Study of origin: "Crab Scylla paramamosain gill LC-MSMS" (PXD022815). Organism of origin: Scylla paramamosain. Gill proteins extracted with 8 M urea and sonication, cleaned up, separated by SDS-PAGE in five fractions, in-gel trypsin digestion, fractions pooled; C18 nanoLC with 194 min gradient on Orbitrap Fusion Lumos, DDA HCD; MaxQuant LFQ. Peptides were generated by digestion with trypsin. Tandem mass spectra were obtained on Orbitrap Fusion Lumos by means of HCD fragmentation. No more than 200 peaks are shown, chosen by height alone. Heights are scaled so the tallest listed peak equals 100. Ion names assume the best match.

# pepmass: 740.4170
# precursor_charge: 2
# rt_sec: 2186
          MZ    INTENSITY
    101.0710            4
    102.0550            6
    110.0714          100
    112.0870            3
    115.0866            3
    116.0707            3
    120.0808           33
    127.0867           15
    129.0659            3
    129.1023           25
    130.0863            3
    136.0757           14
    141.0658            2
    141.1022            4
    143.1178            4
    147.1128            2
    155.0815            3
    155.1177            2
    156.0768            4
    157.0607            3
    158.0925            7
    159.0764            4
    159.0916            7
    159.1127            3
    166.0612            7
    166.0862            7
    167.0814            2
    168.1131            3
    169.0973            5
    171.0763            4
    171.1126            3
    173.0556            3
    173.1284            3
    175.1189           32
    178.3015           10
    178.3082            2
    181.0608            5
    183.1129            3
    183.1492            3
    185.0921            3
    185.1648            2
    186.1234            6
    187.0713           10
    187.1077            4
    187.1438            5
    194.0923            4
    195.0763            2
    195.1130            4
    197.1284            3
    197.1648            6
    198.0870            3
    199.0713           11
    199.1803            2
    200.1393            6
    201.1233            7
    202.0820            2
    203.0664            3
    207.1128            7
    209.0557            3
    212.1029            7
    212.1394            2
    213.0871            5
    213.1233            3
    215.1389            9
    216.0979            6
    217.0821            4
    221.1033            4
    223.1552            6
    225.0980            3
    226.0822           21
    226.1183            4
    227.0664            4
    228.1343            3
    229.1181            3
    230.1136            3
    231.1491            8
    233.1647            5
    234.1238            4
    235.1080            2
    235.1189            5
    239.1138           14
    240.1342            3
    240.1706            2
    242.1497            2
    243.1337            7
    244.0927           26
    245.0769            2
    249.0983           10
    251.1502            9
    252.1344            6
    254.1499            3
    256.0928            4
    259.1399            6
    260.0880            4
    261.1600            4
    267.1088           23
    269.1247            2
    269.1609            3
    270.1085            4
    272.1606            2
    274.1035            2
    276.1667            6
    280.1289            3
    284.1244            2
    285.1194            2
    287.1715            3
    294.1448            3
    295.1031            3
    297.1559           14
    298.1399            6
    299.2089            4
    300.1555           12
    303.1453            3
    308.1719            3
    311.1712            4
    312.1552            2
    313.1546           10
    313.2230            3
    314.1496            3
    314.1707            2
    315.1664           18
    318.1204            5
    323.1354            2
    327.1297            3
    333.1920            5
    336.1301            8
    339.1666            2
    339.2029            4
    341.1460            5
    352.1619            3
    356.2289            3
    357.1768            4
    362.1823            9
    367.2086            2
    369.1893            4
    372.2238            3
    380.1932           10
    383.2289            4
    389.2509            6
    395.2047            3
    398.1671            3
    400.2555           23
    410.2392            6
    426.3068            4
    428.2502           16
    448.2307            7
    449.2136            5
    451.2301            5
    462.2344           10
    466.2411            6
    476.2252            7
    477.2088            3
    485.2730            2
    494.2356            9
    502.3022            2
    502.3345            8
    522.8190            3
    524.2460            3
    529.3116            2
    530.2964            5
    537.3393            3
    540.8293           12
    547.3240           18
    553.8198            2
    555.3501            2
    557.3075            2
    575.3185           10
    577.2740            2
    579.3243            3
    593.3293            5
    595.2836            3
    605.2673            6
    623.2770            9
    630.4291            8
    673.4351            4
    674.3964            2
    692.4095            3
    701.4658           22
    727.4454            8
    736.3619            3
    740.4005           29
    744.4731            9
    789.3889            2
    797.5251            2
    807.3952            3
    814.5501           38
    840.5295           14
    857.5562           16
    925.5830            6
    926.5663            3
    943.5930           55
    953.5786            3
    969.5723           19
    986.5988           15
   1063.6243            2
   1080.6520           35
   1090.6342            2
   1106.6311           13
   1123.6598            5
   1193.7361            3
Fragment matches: y1 +R 175.1189; y2 +T 276.1667; y3 +I 389.2509; y4 +I 502.3345; y5 +K(carb) 673.4351; y6 +A 744.4731; y7 +L 857.5562; y8 +E 986.5988; y9 +H 1123.6598; b2 +EN 244.0927; b3 +I 357.1768; b4 +H 494.2356; b5 +E 623.2770; b6 +L 736.3619; b7 +A 807.3952; y1-17 158.0925; y2-17 259.1399; y3-17 372.2238; y6-17 727.4454; y7-17 840.5295; y8-17 969.5723; y9-17 1106.6311; y9-17(2+) 553.8198; b2-18 226.0822; b2-17 227.0664; b3-18 339.1666; b4-18 476.2252; b4-17 477.2088; b5-18 605.2673; b7-18 789.3889; a1 102.0550; a2 216.0979; a4 466.2411; a5 595.2836; internal ELA 314.1707; internal LAK(carb) 356.2289; internal IHE-18 362.1823; internal IHE 380.1932; internal HELA 451.2301; internal ELAK(carb) 485.2730; immonium H 110.0714; immonium R-17 112.0870
Candidates, best first:
1) ENIHELAK(carb)IITR	good
Calculated monoisotopic mass: 1478.8205 Da | Precursor mass error: -0.7 ppm | Share of listed intensity explained: 30% | Bond coverage: 10 of 11 | Protein: Probable methylmalonate-semialdehyde/malonate-semialdehyde dehydrogenase [acylating], mitochondrial (O3P69_011646, A0AAW0T7E9) | Location: 149-160 | Protein's organism: Scylla paramamosain | Stretches of unproven order: E1-N2